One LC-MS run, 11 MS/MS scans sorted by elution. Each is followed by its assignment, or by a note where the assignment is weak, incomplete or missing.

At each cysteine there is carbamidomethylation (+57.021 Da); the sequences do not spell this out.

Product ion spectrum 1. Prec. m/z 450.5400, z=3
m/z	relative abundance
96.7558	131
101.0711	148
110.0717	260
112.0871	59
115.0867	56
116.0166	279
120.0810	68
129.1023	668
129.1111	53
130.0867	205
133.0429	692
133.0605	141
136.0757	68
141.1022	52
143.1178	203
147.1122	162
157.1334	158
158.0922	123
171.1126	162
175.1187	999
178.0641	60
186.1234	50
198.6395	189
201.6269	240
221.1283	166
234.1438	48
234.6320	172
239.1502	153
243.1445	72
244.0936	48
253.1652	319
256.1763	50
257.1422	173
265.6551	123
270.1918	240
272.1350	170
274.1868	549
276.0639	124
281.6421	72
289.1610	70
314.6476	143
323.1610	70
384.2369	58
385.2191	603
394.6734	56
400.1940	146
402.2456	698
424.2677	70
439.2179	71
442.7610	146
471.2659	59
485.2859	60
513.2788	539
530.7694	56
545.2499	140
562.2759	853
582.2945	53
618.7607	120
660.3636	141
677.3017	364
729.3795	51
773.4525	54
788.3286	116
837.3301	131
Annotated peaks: 175.1187 -> y1, 274.1868 -> y2, 402.2456 -> y3, 201.6269 -> y3^2+, 562.2759 -> y4, 281.6421 -> y4^2+, 677.3017 -> y5, 837.3301 -> y6, 618.7607 -> y9^2+, 270.1918 -> b2, 385.2191 -> b3, 513.2788 -> b4, 257.1422 -> b4^2+, 788.3286 -> b6, 394.6734 -> b6^2+, 158.0922 -> y1-NH3, 256.1763 -> y2-H2O, 384.2369 -> y3-H2O, 545.2499 -> y4-NH3, 253.1652 -> b2-NH3, 485.2859 -> a4, 244.0936 -> internal N(+0.98)Q, 272.1350 -> internal RN(+0.98), 276.0639 -> internal CD, 400.1940 -> internal RN(+0.98)Q, 101.0711 -> immonium Q, 112.0871 -> immonium R-NH3, 133.0429 -> immonium C(cam)
Candidate sequences:
1) IRN(+0.98)QCDCQVR: 75%
2) IRNQ(+0.98)CDCQVR: 25%
Protein: K Homology domain-containing protein (TRIADDRAFT_64399, B3SCJ7); Precursor neutral mass: 1348.598 Da

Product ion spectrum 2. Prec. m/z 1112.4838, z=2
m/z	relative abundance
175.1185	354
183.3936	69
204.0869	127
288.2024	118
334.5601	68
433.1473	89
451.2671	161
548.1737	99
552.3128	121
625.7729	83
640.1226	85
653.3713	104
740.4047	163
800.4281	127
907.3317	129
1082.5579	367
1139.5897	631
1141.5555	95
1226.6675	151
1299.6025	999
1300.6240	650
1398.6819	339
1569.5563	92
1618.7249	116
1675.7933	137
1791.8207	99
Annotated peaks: 175.1185 -> y1, 288.2024 -> y2, 451.2671 -> y3, 552.3128 -> y4, 653.3713 -> y5, 800.4281 -> y6, 1082.5579 -> y9, 1139.5897 -> y10, 1299.6025 -> y11, 1398.6819 -> y12, 1675.7933 -> y15, 433.1473 -> b5, 548.1737 -> b6, 907.3317 -> b10-NH3
Candidate sequences:
1) AGSGCN(+0.98)GGYVCGPANFTTYLR isolated at M+1: 90%
PTMs: deamidation on N6; Protein: Aminotransferase class I/classII large domain-containing protein (TRIADDRAFT_58555, B3S310); Precursor neutral mass: 2222.953 Da (M+1 peak)

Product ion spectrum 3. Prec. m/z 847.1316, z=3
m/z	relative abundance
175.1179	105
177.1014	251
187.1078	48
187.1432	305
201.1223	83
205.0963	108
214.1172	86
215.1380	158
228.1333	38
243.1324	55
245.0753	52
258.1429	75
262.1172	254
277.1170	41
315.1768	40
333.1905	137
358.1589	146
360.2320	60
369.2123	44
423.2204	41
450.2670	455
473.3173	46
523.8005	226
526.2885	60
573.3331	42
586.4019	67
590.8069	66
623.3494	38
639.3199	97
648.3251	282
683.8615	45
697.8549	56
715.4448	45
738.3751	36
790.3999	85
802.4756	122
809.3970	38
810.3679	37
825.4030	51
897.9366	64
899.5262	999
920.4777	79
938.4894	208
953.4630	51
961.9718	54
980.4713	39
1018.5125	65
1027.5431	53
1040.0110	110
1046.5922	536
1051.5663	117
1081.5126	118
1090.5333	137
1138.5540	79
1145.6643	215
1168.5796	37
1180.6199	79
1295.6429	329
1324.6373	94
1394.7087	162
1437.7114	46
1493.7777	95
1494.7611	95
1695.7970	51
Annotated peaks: 175.1179 -> y1, 360.2320 -> y3, 473.3173 -> y4, 586.4019 -> y5, 715.4448 -> y6, 802.4756 -> y7, 899.5262 -> y8, 450.2670 -> y8^2+, 1046.5922 -> y9, 523.8005 -> y9^2+, 1145.6643 -> y10, 573.3331 -> y10^2+, 1027.5431 -> y18^2+, 215.1380 -> b2, 623.3494 -> b6, 738.3751 -> b7, 825.4030 -> b8, 938.4894 -> b9, 1051.5663 -> b10, 526.2885 -> b10^2+, 1180.6199 -> b11, 590.8069 -> b11^2+, 1295.6429 -> b12, 648.3251 -> b12^2+, 1394.7087 -> b13, 697.8549 -> b13^2+, 1493.7777 -> b14, 369.2123 -> b4-H2O, 920.4777 -> b9-H2O, 639.3199 -> b12-H2O^2+, 187.1432 -> a2, 201.1223 -> internal SI, 243.1324 -> internal LE, 245.0753 -> internal ED, 358.1589 -> internal LED
Candidate sequences:
1) TLTAVHDSILEDVVFPSEIIGKR: 75%
Precursor neutral mass: 2538.373 Da

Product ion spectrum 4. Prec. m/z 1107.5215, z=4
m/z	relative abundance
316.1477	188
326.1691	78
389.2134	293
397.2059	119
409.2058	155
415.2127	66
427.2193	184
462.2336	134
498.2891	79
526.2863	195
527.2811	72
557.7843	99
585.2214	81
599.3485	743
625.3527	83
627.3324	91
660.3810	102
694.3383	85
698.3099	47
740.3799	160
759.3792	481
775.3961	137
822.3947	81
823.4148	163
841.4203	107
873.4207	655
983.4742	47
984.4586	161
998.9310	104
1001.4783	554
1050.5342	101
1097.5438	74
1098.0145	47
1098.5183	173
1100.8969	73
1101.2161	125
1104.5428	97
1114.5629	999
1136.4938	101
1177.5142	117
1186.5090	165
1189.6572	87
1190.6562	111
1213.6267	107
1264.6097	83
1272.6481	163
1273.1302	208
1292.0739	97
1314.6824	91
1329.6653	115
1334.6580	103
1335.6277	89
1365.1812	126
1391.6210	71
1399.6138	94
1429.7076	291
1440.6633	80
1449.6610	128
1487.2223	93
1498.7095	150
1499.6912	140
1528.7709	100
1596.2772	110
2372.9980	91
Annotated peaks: 389.2134 -> y3, 599.3485 -> y5, 759.3792 -> y6, 873.4207 -> y7, 1001.4783 -> y8, 1114.5629 -> y9, 557.7843 -> y9^2+, 1213.6267 -> y10, 1314.6824 -> y11, 1429.7076 -> y12, 1528.7709 -> y13, 1273.1302 -> y22^2+, 1104.5428 -> b9, 998.9310 -> b16^2+, 1136.4938 -> b18^2+, 2372.9980 -> b19, 1292.0739 -> b21^2+, 1449.6610 -> b24^2+, 983.4742 -> y8-H2O, 984.4586 -> y8-NH3, 1097.5438 -> y9-NH3, 1264.6097 -> y22-NH3^2+, 316.1477 -> internal SEV, 326.1691 -> internal PID, 397.2059 -> internal LGPE, 427.2193 -> internal PISE, 526.2863 -> internal PISEV, 625.3527 -> internal PISEVV
Candidate sequences:
1) FLGPEIYFHPEFCN(+0.98)EDFQTPISEVVDTVIQNCPIDVR isolated at M+1: 80%
2) FLGPEIYFHPEFCNEDFQTPISEVVDTVIQNCPIDVR isolated at M+2: 5%
Protein: Actin-related protein 3 (TRIADDRAFT_22766, B3RR76); Precursor neutral mass: 4426.057 Da (M+1 peak)

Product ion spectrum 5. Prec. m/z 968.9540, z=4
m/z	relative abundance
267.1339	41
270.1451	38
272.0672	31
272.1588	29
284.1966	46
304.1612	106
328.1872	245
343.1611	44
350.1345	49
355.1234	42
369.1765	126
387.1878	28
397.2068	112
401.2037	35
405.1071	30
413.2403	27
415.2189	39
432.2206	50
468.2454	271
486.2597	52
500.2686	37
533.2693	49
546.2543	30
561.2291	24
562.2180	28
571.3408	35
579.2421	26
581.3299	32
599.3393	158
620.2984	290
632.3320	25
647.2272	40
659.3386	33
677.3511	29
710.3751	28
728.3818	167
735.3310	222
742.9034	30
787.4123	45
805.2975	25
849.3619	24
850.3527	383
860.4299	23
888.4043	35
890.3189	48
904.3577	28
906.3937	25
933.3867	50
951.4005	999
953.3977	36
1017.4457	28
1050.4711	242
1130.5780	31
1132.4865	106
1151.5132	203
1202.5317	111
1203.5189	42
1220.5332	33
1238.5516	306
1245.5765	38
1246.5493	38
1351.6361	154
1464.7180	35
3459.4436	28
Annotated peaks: 304.1612 -> y2, 432.2206 -> y3, 533.2693 -> y4, 267.1339 -> y4^2+, 620.2984 -> y5, 735.3310 -> y6, 850.3527 -> y7, 951.4005 -> y8, 1050.4711 -> y9, 1151.5132 -> y10, 1238.5516 -> y11, 1351.6361 -> y12, 1464.7180 -> y13, 328.1872 -> b3, 415.2189 -> b4, 486.2597 -> b5, 599.3393 -> b6, 728.3818 -> b7, 888.4043 -> b8, 1017.4457 -> b9, 1132.4865 -> b10, 1245.5765 -> b11, 933.3867 -> y8-H2O, 1220.5332 -> y11-H2O, 397.2068 -> b4-H2O, 468.2454 -> b5-H2O, 581.3299 -> b6-H2O, 710.3751 -> b7-H2O, 571.3408 -> a6, 272.1588 -> internal SAL, 284.1966 -> internal GLL, 343.1611 -> internal QDV, 350.1345 -> internal YEG, 401.2037 -> internal SALE, 405.1071 -> internal CED, 413.2403 -> internal EGLL
Candidate sequences:
1) DIVSALECEDLEQDVQTYEGLLLSTVTDDSTQER isolated at M+1: 98%
PTMs: only the fixed ones; Protein: eIF3a PCI domain-containing protein (TRIADDRAFT_50583, B3S2S1); Precursor neutral mass: 3871.787 Da (M+1 peak)

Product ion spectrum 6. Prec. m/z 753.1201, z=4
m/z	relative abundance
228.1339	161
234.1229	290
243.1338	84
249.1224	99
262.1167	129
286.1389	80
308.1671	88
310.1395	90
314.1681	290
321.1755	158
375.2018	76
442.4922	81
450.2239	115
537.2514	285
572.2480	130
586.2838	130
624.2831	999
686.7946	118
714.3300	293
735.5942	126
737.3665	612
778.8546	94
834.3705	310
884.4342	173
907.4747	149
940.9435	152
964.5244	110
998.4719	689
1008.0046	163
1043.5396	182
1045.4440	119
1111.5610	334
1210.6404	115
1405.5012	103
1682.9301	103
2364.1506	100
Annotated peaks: 321.1755 -> y3, 450.2239 -> y4, 537.2514 -> y5, 624.2831 -> y6, 737.3665 -> y7, 884.4342 -> y8, 998.4719 -> y9, 1111.5610 -> y10, 1210.6404 -> y11, 308.1671 -> b3, 586.2838 -> b5, 714.3300 -> b6, 1045.4440 -> b9, 686.7946 -> b12^2+, 778.8546 -> b14^2+, 834.3705 -> b15-H2O^2+, 940.9435 -> b17-NH3^2+, 228.1339 -> internal IN, 234.1229 -> internal NF-CO, 243.1338 -> internal EI, 262.1167 -> internal NF, 286.1389 -> internal SPT, 314.1681 -> internal EIA, 375.2018 -> internal INF
Candidate sequences:
1) GLHFMQEDSPTEIAELVINFLSSESSK isolated at M+1: 99%
PTMs: none; Protein: AB hydrolase-1 domain-containing protein (TRIADDRAFT_64295, B3S950); Precursor neutral mass: 3008.451 Da (M+1 peak)

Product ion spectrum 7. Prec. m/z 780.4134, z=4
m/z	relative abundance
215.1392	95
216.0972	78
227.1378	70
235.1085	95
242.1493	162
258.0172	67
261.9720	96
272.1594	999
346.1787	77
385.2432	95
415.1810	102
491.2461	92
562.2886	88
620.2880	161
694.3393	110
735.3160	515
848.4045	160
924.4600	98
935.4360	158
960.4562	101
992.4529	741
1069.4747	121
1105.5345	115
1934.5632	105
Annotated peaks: 491.2461 -> y4, 620.2880 -> y5, 735.3160 -> y6, 848.4045 -> y7, 935.4360 -> y8, 992.4529 -> y9, 1105.5345 -> y10, 272.1594 -> b3, 385.2432 -> b4, 216.0972 -> internal QS, 242.1493 -> internal LQ, 346.1787 -> internal TML, 415.1810 -> internal PTDT
Candidate sequences:
1) SAILPTDTVTTMLIVLQSQLGSIDEENTK isolated at M+1: 90%
PTMs: none; Protein: CCR4-NOT transcription complex subunit 1 (TRIADDRAFT_23606, B3RV73); Precursor neutral mass: 3117.624 Da (M+1 peak)

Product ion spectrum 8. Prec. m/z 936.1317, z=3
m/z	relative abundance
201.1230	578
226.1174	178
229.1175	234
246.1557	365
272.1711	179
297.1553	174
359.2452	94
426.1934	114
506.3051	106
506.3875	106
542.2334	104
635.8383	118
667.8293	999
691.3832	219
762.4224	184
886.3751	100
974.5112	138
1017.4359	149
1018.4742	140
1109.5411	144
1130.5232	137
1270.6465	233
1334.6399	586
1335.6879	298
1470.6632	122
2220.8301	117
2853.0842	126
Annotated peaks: 246.1557 -> y2, 359.2452 -> y3, 506.3051 -> y4, 691.3832 -> y6, 762.4224 -> y7, 1109.5411 -> y10, 1334.6399 -> y13, 667.8293 -> y13^2+, 229.1175 -> b2, 1017.4359 -> b9, 1130.5232 -> b10, 1270.6465 -> y13-CH4SO, 201.1230 -> a2, 226.1174 -> internal PGA, 297.1553 -> internal PGAA, 426.1934 -> internal PGAAE
Candidate sequences:
1) DILNSLDDMILDIPGAAEM(+15.99)AGQFIAR isolated at M+1: 90%
PTMs: oxidation on M19; Protein: MI domain-containing protein (TRIADDRAFT_64126, B3S3I2); Precursor neutral mass: 2805.373 Da (M+1 peak)

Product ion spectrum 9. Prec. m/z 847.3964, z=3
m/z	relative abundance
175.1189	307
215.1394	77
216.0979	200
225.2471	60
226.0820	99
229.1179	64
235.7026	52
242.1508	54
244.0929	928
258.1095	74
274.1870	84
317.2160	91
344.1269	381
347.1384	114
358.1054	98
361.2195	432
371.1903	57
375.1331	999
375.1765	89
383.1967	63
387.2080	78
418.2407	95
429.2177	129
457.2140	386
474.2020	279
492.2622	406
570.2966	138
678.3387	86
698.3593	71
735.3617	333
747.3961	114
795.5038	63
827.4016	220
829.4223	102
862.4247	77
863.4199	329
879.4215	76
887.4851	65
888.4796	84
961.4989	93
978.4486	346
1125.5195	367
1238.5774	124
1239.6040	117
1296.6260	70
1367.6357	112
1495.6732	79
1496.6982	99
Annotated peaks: 175.1189 -> y1, 274.1870 -> y2, 361.2195 -> y3, 492.2622 -> y4, 678.3387 -> y5, 735.3617 -> y6, 863.4199 -> y7, 978.4486 -> y8, 1125.5195 -> y9, 1367.6357 -> y11, 244.0929 -> b2, 375.1331 -> b3, 474.2020 -> b4, 226.0820 -> b2-H2O, 358.1054 -> b3-NH3, 216.0979 -> a2, 347.1384 -> a3, 229.1179 -> internal DL, 344.1269 -> internal PMD, 457.2140 -> internal EMVP, 570.2966 -> internal PMDLI
Candidate sequences:
1) NEMVPMDLIQ(+0.98)ELFDQGWMSVR isolated at M+1: 65%
2) NEMVPMDLIQELFDQGWMSVR isolated at M+2: 25%
Protein: Short/branched chain specific acyl-CoA dehydrogenase, mitochondrial (TRIADDRAFT_19851, B3RK82); Precursor neutral mass: 2539.167 Da (M+1 peak)

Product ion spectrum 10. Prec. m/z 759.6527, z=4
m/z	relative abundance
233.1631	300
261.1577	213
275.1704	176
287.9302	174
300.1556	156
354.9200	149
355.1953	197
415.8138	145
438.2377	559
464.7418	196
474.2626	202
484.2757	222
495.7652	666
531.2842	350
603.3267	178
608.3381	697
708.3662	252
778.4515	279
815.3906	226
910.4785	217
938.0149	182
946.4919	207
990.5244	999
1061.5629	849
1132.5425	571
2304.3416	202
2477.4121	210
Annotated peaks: 275.1704 -> y3, 438.2377 -> y4, 608.3381 -> y6, 778.4515 -> y8, 990.5244 -> y10, 495.7652 -> y10^2+, 1061.5629 -> y11, 531.2842 -> y11^2+, 261.1577 -> b2, 946.4919 -> b9, 1132.5425 -> b11, 815.3906 -> b8-H2O, 233.1631 -> a2, 300.1556 -> internal IAD
Candidate sequences:
1) FIAGDEISIADLMAIGELIAPDGIGIYAGK isolated at M+2: 90%
PTMs: none; Protein: glutathione transferase (TRIADDRAFT_38086, B3S535); Precursor neutral mass: 3034.582 Da (M+2 peak)

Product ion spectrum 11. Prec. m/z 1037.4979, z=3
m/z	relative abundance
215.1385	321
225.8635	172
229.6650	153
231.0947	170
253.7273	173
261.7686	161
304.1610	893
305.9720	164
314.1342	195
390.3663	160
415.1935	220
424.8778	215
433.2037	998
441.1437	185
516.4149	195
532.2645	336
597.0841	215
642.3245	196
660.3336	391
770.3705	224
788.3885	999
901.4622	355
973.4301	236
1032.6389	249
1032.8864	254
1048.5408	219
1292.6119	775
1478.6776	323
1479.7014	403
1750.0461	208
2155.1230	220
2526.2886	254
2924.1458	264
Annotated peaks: 304.1610 -> y2, 433.2037 -> y3, 532.2645 -> y4, 660.3336 -> y5, 788.3885 -> y6, 901.4622 -> y7, 1048.5408 -> y8, 1292.6119 -> y10, 1478.6776 -> y11, 231.0947 -> b2, 415.1935 -> y3-H2O, 642.3245 -> y5-H2O, 770.3705 -> y6-H2O, 314.1342 -> b3-H2O, 215.1385 -> internal TL
Candidate sequences:
1) TETLQEWINSVDITWDEFLQQVEER isolated at M+2: 80%
2) TETLQEWIN(+0.98)SVDITWDEFLQQVEER isolated at M+1: 10%
Protein: Calponin-homology (CH) domain-containing protein (TRIADDRAFT_61380, B3SAU1); Precursor neutral mass: 3109.472 Da (M+2 peak)

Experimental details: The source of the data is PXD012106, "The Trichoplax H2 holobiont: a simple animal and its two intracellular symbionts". The sample comes from Trichoplax sp. H2. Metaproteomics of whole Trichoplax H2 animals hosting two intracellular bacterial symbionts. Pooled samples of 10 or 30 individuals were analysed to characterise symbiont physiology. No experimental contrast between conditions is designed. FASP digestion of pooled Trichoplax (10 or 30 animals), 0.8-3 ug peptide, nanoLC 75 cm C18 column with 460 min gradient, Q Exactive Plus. Conditions of this sample: material: whole animals. For digestion, trypsin was used. The data were collected using HCD fragmentation.